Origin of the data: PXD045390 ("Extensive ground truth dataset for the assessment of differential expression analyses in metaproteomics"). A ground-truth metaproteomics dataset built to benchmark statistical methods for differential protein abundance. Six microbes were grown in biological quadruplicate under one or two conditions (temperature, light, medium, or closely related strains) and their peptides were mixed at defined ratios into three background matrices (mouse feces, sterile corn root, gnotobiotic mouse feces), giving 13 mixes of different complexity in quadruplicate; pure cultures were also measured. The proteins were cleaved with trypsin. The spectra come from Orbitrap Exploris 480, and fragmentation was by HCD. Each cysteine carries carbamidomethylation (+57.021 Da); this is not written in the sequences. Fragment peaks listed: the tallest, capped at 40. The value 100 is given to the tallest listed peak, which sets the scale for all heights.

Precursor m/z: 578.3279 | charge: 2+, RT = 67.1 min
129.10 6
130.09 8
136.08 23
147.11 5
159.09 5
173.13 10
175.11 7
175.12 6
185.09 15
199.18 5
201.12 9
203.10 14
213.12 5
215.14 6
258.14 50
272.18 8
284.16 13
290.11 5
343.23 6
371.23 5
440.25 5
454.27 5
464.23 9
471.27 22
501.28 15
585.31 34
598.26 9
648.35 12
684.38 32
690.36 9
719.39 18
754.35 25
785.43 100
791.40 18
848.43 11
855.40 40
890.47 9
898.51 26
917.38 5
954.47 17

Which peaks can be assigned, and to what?
| m/z | ion |
|---|---|
| 175.12 | y1 +R |
| 471.27 | y5 |
| 585.31 | y6 +N |
| 684.38 | y7 +V |
| 785.43 | y8 +T |
| 898.51 | y9 +I |
| 258.14 | b3 +SGL |
| 371.23 | b4 +I |
| 454.27 | b5-H2O |
| 343.23 | a4 |
| 173.13 | TV-CO internal |
| 201.12 | TV internal |
| 215.14 | IT internal |

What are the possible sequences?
{"SGLITVNPAGAR": "99%"}

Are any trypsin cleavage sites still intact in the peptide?
None present.

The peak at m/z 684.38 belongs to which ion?
You are looking at y7 at m/z 684.38, which corresponds to the last 7 residues (VNPAGAR), charge 1+.

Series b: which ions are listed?
b3 and b4.